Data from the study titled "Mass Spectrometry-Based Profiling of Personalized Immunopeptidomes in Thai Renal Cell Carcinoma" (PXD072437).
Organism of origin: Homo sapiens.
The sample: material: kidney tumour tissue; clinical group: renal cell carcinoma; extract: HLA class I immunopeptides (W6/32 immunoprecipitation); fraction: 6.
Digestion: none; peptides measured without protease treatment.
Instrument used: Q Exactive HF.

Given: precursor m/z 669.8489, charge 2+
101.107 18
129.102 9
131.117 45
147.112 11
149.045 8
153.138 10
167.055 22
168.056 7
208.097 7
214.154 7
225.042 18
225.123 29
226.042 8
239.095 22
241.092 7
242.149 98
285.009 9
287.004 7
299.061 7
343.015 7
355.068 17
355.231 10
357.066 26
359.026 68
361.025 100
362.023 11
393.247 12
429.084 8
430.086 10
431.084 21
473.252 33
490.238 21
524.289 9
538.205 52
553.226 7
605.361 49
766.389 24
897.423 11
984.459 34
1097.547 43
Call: LQLSMGNAMFVK - near certain, 99%
Modified residues: none; Theoretical neutral mass: 1337.6836 Da; Precursor error: -0.2 ppm; Explained intensity: 34%; Bonds covered: 7 of 11; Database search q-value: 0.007; Source protein: Alpha-1-antichymotrypsin (SERPINA3, P01011); Protein positions: 133-144; Species: Homo sapiens; Stretches of unproven order: L1-Q2, G6-A8, F10-V11
Peaks accounted for: K immonium 101.11, y1-H2O 129.10, y1 147.11, a2 214.15, b2-NH3 225.12, b2 242.15, b3 355.23, y3 393.25, y4 524.29, y7 766.39, y8 897.42, y9 984.46, y10 1097.55